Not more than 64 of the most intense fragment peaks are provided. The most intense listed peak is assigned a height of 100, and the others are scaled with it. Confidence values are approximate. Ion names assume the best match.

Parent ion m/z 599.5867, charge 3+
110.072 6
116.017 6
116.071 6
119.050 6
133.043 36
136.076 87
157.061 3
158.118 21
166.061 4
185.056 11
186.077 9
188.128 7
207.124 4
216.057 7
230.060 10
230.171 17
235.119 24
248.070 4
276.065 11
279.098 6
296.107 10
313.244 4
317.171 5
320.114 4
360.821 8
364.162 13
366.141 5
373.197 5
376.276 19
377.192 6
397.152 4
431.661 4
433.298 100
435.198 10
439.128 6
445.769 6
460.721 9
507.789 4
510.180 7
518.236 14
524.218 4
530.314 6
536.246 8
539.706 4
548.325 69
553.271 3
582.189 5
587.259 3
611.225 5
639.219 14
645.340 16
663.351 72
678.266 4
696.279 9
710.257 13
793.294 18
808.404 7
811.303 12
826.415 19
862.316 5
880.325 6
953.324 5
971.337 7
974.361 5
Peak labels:
110.07: imm. H
133.04: a1
136.08: imm. Y
207.12: internal PH-28
230.17: tag ion
235.12: internal PH
248.07: a2
276.07: b2
279.10: internal YD
320.11: b5^2
364.16: internal PHE
376.28: y1
397.15: b7-18^2
433.30: y2
435.20: internal PHEA
439.13: internal C[Carbamidomethyl]YD
510.18: b4
530.31: y3-18
536.25: internal PHEAT
548.33: y3
611.23: a5
639.22: b5
645.34: y4-18
663.35: y4
696.28: internal PHEATC[Carbamidomethyl]
710.26: b6
793.29: b7-18
808.40: y5-18
811.30: b7
826.42: y5
953.32: b8-18
971.34: b8
Rank 1: C[Carbamidomethyl]DPHEATC[Carbamidomethyl]YDDGK[TMT6plex]
Assignment confidence: 0.99
Theoretical neutral mass: 1795.7344 Da
Error: +2.1 ppm
Matched intensity: 75%
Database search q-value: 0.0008
Protein match: Fibronectin (Fn1, P11276)
Residues: 2378-2390

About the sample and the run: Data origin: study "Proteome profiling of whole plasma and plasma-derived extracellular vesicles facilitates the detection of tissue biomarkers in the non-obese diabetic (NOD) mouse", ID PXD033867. The biological source of the sample is Mus musculus. Experimental condition: strain: NOD; fraction: HiRIEF fraction 02. Proteolytic enzyme: trypsin. Which instrument and fragmentation? Q Exactive HF and HCD.